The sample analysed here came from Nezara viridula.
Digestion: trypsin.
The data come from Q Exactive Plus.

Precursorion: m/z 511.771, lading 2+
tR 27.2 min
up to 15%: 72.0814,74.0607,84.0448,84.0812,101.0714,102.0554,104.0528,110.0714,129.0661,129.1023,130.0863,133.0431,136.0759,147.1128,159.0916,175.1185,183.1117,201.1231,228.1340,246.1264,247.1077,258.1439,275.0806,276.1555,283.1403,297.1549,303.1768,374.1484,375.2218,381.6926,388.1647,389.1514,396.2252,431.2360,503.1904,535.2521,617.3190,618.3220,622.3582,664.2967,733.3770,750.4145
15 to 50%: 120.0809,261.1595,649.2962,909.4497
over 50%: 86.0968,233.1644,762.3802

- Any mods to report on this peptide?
  Yes, list carbamidomethylation on C5.

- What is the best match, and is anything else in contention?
  IFLNC[Carbamidomethyl]VEK, probability 99%

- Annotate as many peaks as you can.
  147.11 y1, 276.16 y2, 375.22 y3, 535.25 y4, 649.30 y5, 762.38 y6, 381.69 y6++, 909.45 y7, 261.16 b2, 129.10 y1-H2O, 130.09 y1-NH3, 258.14 y2-H2O, 233.16 a2, 228.13 internal LN, 275.08 internal NC[Carbamidomethyl], 374.15 internal NC[Carbamidomethyl]V, 388.16 internal LNC[Carbamidomethyl], 389.15 internal C[Carbamidomethyl]VE, 503.19 internal NC[Carbamidomethyl]VE, 72.08 immonium V, 84.04 immonium E-H2O, 84.08 immonium K-NH3, 86.10 immonium L/I, 102.06 immonium E, 120.08 immonium F, 133.04 immonium C(cam)

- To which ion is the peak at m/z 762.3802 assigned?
  At m/z 762.3802: y6, corresponding to the last 6 residues (LNCVEK), charge 1+.

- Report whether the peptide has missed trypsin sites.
  No, none.

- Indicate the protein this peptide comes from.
  UDP-glucose:glycoprotein glucosyltransferase (NEZAVI_LOCUS8455, A0A9P0HBH6), residues 964 to 971.